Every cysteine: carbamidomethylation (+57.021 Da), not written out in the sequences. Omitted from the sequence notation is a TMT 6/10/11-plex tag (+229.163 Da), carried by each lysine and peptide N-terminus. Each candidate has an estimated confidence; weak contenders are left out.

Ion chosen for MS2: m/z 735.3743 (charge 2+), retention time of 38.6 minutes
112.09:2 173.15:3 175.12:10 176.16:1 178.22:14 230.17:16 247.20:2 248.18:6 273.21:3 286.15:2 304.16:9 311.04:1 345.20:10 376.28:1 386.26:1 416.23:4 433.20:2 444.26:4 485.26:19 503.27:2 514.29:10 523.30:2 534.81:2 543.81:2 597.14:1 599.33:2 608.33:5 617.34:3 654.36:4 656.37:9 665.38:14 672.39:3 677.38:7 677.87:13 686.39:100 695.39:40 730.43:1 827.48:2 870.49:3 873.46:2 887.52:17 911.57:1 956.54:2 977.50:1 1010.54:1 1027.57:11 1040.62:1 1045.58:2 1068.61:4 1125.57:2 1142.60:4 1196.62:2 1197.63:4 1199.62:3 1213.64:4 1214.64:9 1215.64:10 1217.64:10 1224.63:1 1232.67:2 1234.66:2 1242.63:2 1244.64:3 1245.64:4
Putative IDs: {"DAS(ph)PKEER": 0.99}
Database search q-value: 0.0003
Protein: Probable ATP-dependent RNA helicase DDX23 (Ddx23, D3Z0M9)
Location: 12-19
Organism: Mus musculus
Order not fixed by the main ion series: P4-K5
Identified fragments:
112.09  Imm-R-NH3
175.12  y(1)+
230.17  cleaved tag
286.15  y(2)-H2O+
304.16  y(2)+
345.20  b(1)+
416.23  b(2)+
433.20  y(3)+
444.26  y(5)++
485.26  b(3)-H3PO4+
514.29  y(7)-H3PO4++
534.81  b(6)-H3PO4++
599.33  b(7)-H3PO4++
686.39  precursor-H3PO4++
870.49  y(5)-NH3+
887.52  y(5)+
956.54  y(6)-H3PO4+
1027.57  y(7)-H3PO4+
1068.61  b(6)-H3PO4+

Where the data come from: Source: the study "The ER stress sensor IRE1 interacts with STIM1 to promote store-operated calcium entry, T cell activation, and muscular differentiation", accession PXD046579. The sample comes from Mus musculus. Sample details: strain: mouse embryonic fibroblasts; material: cells; medium: 25 mM glucose medium; extract: Fe-NTA phosphopeptide enrichment; mixed genotypes: IRE1 knockout and IRE1 knockout with IRE1-HA re-expression. The protease used was trypsin. The instrument was Orbitrap Fusion Lumos, and the fragmentation method was HCD.